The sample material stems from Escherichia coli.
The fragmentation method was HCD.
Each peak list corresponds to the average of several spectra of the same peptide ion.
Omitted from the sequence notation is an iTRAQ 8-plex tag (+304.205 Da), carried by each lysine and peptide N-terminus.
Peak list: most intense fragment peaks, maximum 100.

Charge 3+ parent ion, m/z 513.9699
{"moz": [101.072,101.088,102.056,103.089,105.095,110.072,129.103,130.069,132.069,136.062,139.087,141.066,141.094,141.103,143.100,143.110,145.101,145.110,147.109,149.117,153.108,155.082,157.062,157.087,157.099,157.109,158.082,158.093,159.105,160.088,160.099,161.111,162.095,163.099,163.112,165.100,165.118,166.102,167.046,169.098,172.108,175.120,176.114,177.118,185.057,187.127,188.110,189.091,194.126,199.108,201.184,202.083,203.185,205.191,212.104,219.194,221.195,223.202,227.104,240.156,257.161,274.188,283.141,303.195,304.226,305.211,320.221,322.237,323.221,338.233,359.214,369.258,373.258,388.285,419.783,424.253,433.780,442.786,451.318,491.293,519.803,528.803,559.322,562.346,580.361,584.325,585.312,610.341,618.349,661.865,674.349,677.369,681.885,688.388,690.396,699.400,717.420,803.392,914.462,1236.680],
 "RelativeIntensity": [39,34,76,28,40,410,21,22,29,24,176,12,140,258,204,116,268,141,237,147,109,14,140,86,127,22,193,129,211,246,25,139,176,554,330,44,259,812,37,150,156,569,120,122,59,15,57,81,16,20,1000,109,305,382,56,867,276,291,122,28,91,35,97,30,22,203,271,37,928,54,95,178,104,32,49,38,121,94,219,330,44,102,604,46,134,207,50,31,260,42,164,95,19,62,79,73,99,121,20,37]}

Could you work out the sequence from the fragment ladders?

Neutral mass 1538.888 Da (precursor m/z 513.9699, 3+).

y ions read from the C-terminal end; the starting point is water plus a proton (19.018):
y1 175.120: +156.102 = R
y2 274.188: +99.068 = V
y3 373.258: +99.070 = V
y? 559.322: +186.064 = perhaps W, or A + D, or E + G (order unknown)
y? 674.349: +115.027 = maybe D
y? 803.392: +129.043 = E
Between the last y ion and the whole peptide (MH+): 736.50 = K(+304.21) with the terminal +304.21

Result: KE(115.027 Da)(186.064 Da)VVR, incomplete where a mass is shown.

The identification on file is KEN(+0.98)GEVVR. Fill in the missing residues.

N(+0.98) accounts for the 115.027 gap (calc. 115.027).
GE accounts for the 186.064 gap (calc. 186.064).
The whole peptide comes to 1538.888 Da, against 1538.888 measured.

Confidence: 99%
Fragment assignments:
175.120 y1
274.188 y2
373.258 y3
187.127 y3++
559.322 y5
674.349 y6
803.392 y7
369.258 b1++
433.780 b2++
491.293 b3++
519.803 b4++
584.325 b5++
157.109 y1-H2O
158.093 y1-NH3
257.161 y2-NH3
102.056 immonium E
305.211 cleaved tag